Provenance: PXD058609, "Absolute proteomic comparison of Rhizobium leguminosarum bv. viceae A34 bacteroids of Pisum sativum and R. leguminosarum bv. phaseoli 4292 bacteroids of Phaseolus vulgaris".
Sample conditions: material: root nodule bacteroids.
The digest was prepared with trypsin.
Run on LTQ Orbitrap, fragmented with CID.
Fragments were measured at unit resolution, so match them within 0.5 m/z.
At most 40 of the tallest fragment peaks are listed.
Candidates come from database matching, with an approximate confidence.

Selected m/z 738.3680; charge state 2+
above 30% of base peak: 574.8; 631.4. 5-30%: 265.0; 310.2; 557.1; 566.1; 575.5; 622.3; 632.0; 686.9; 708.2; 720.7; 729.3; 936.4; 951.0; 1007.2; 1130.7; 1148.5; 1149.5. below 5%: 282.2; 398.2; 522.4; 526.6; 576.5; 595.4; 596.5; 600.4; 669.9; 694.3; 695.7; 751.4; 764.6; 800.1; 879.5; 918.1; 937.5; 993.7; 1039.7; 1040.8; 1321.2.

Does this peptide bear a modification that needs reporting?
The answer is no.

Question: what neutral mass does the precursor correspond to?
By the relation M = (m/z − 1.00728) × 2, M is 1474.721 Da.

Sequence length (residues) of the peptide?
Residue count: 15.

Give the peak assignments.
310.2 → b3-H2O
522.4 → b5-H2O
566.1 → y12-H2O++
574.8 → y12++
631.4 → y13++
694.3 → y7
729.3 → parent-H2O++
751.4 → y8
879.5 → y9
936.4 → y10
937.5 → y10 isotope
1039.7 → b11
1130.7 → y12-H2O
1148.5 → y12
1149.5 → y12 isotope

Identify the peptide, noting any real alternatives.
ITLPDGQGGTVSGHH
Estimated confidence: 99%